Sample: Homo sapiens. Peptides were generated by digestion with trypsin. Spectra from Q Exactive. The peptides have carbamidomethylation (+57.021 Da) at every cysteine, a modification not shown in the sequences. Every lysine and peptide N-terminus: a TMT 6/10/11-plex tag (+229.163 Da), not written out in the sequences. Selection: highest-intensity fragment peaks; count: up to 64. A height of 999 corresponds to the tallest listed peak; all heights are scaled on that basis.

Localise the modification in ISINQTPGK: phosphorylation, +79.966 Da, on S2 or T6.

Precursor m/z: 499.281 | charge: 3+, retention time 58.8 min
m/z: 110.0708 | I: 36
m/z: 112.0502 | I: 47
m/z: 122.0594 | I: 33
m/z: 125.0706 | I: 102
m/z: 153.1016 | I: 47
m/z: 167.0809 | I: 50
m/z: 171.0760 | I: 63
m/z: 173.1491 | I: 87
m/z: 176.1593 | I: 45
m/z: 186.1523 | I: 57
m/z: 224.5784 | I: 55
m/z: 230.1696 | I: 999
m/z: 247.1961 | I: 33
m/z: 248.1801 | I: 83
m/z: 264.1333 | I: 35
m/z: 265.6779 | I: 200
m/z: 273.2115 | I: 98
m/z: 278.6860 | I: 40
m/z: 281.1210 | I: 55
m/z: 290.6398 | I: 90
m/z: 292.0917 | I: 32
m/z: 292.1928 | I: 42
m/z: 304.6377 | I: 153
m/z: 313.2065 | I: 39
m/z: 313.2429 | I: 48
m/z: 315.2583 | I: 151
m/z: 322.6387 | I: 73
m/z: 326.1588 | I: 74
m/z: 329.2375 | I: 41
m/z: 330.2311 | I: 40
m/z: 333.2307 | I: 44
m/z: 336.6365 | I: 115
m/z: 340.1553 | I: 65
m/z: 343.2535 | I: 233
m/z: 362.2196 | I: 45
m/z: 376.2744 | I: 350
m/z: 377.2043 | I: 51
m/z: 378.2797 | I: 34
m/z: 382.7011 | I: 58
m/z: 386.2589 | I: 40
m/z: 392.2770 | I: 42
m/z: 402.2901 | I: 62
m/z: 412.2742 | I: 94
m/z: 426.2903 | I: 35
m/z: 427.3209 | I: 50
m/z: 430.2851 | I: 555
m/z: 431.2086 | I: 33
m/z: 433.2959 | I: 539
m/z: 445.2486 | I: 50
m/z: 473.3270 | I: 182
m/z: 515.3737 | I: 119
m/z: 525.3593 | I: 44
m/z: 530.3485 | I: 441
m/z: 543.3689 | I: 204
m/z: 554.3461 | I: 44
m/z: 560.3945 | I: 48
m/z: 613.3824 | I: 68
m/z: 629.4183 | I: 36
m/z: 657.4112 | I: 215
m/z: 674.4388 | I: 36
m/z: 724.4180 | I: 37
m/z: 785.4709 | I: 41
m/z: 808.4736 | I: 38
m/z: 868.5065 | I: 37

The assignment to T6 agrees with b2 at 430.2851, b3 at 543.3689 and b4 at 657.4112, while the assignment to S2 does not. Answer: T6 (ISINQT(ph)PGK).

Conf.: high
Assignments: 230.1696 whole tag; 430.2851 b2; 433.2959 y2; 530.3485 y3; 376.2744 y1; 343.2535 b1; 657.4112 b4; 543.3689 b3; 265.6779 y3^2; 315.2583 a1; 515.3737 a3; 412.2742 b2-H2O; 613.3824 y4-H3PO4; 402.2901 a2; 525.3593 b3-H2O; 785.4709 b5; 868.5065 b6-H3PO4; 629.4183 a4